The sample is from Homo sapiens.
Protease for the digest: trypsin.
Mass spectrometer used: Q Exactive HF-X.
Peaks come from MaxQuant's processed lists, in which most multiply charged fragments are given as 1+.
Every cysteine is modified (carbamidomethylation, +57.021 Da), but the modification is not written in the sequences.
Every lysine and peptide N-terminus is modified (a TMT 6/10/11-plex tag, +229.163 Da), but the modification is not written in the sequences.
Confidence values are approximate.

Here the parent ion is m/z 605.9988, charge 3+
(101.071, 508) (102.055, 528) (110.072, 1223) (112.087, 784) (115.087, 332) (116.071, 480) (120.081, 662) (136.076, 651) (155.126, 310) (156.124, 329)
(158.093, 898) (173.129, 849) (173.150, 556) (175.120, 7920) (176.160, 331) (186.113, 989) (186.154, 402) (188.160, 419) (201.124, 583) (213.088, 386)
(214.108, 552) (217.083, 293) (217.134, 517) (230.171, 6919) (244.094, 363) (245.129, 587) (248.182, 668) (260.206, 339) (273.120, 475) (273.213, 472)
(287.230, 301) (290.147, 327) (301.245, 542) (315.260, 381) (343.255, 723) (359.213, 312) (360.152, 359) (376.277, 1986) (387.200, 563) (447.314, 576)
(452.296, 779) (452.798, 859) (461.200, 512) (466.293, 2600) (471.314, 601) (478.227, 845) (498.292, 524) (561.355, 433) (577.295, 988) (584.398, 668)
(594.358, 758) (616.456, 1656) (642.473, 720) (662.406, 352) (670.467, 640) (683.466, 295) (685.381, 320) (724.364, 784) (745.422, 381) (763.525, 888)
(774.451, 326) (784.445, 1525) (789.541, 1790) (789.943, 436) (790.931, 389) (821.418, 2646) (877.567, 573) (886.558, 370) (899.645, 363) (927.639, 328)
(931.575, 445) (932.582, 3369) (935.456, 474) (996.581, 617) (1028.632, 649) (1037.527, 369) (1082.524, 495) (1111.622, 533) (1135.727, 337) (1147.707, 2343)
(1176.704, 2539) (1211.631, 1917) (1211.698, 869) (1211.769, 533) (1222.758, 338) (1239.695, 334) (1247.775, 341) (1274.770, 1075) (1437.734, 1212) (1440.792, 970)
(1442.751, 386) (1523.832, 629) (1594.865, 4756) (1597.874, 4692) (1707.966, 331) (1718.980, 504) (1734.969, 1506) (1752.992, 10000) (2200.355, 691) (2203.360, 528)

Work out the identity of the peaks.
[(175.120, "y1 +R"), (290.147, "y2 +D"), (478.227, "y4 +TS"), (577.295, "y5 +V"), (724.364, "y6 +F"), (821.418, "y7 +P"), (935.456, "y8 +N"), (1082.524, "y9 +F"), (498.292, "b4(2+)"), (1239.695, "b6 +PF"), (158.093, "y1-17"), (273.120, "y2-17"), (360.152, "y3-17"), (461.200, "y4-17"), (670.467, "b2-64"), (931.575, "b4-64"), (1028.632, "b5-64"), (1274.770, "b7-64"), (1211.698, "a6"), (112.087, "imm. R-17"), (120.081, "imm. F"), (230.171, "intact tag")]

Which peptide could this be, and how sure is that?
M(ox)KFNPFVTSDR
Probability: 0.99

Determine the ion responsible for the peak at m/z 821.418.
Assignment for m/z 821.418: y7, i.e. the last 7 residues (PFVTSDR), charge 1+.

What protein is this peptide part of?
Ribosomal protein uL24-like (RPL26L1, Q9UNX3), residues 1 to 11; it is shared, with other genes numbering 1.

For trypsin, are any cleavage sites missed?
The missed-cleavage count is 1, with no cut after K2.